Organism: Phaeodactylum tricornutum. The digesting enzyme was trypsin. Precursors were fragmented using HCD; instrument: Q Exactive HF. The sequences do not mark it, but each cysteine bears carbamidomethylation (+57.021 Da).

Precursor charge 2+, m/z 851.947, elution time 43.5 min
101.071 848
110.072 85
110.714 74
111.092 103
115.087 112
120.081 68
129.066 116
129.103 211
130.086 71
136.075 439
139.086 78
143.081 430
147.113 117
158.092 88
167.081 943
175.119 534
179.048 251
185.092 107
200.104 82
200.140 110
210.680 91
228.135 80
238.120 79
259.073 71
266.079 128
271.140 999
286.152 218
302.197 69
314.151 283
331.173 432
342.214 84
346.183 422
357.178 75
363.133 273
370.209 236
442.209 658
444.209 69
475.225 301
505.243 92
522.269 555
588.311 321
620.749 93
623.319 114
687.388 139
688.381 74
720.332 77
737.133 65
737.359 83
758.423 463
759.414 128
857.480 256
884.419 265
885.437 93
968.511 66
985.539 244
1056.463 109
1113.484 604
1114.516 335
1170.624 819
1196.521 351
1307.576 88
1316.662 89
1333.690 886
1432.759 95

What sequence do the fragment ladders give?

For the precursor at m/z 851.947 in charge state 2+, the neutral mass is 1701.879 Da.

y ladder, read from the C-terminal end, beginning with water plus a proton (19.018):
y1 175.119: +156.101 = R
y3 346.183: +171.064 = a gap consistent with G + N
y4 475.225: +129.042 = E
y5 588.311: +113.086 = L/I
y6 687.388: +99.077 = V
y7 758.423: +71.035 = A
y8 857.480: +99.057 = V
y9 985.539: +128.059 = Q
y11 1170.624: +185.085 = a gap consistent with A + N, or G + Q
y12 1333.690: +163.066 = Y
y13 1432.759: +99.069 = V
Last y ion to MH+: 270.13 = a gap consistent with N + R

With a proton (1.007) as the starting point, the b ladder from the N-terminus reads:
b2 143.081: +142.074 = perhaps A + A
b3 271.140: +128.059 = Q
b4 370.209: +99.069 = V

That gives (142.074 Da)QVY(185.085 Da)QVAVLE(171.064 Da)R; these steps do not settle the rest. Leu and Ile weigh the same, so both are written L.

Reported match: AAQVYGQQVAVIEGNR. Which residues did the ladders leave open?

- AA: calculated 142.074, observed 142.074
- GQ: calculated 185.080, observed 185.085
- GN: calculated 171.064, observed 171.064
Peptide mass: 1701.880 Da (calculated).

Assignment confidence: near certain
Annotated peaks: y1+ at 175.119, y3+ at 346.183, y4+ at 475.225, y5+ at 588.311, y6+ at 687.388, y7+ at 758.423, y8+ at 857.480, y9+ at 985.539, y11+ at 1170.624, y12+ at 1333.690, y13+ at 1432.759, b2+ at 143.081, b3+ at 271.140, b4+ at 370.209, y1-NH3+ at 158.092, y9-NH3+ at 968.511, y12-NH3+ at 1316.662, a2+ at 115.087, a4+ at 342.214, int. AQ at 200.104, int. QV-CO at 200.140, int. QV at 228.135, immonium Q at 101.071, immonium Y at 136.075